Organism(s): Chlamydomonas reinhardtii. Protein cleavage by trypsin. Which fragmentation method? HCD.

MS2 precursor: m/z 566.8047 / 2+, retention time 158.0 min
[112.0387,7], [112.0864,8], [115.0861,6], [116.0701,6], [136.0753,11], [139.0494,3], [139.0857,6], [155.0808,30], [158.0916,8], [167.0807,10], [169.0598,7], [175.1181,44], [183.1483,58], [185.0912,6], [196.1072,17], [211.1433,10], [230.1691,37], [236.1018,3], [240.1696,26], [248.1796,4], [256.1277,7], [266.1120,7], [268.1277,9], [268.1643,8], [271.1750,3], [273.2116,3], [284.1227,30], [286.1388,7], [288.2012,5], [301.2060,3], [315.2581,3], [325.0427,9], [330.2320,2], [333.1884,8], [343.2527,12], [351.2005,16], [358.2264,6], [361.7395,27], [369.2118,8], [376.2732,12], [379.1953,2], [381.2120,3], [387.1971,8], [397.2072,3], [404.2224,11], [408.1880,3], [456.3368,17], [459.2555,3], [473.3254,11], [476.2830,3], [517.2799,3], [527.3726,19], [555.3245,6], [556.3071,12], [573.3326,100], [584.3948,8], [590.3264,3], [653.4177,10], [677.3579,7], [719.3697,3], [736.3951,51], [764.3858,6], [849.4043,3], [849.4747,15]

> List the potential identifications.
#1 [+42.0106]-SGPIYPSTLR (99%)

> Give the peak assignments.
112.0864 is imm(R-NH3); 136.0753 is imm(Y); 155.0808 is int(GP); 158.0916 is y(1)-NH3; 167.0807 is int(PS-H2O); 169.0598 is b(2)-H2O; 175.1181 is y(1); 183.1483 is int(PI-CO); 185.0912 is int(PS); 211.1433 is int(PI); 256.1277 is a(3); 266.1120 is b(3)-H2O; 268.1277 is int(PST-H2O); 268.1643 is int(GPI); 271.1750 is y(2)-NH3; 284.1227 is b(3); 286.1388 is int(PST); 288.2012 is y(2); 369.2118 is a(4); 379.1953 is b(4)-H2O; 397.2072 is b(4); 459.2555 is y(4)-NH3; 476.2830 is y(4); 555.3245 is y(5)-H2O; 556.3071 is y(5)-NH3; 573.3326 is y(5); 719.3697 is y(6)-NH3; 736.3951 is y(6); 849.4747 is y(7)

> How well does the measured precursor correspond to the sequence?
Calculated m/z 566.8035 implies an error of +2.1 ppm.

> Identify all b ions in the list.
b3 and b4.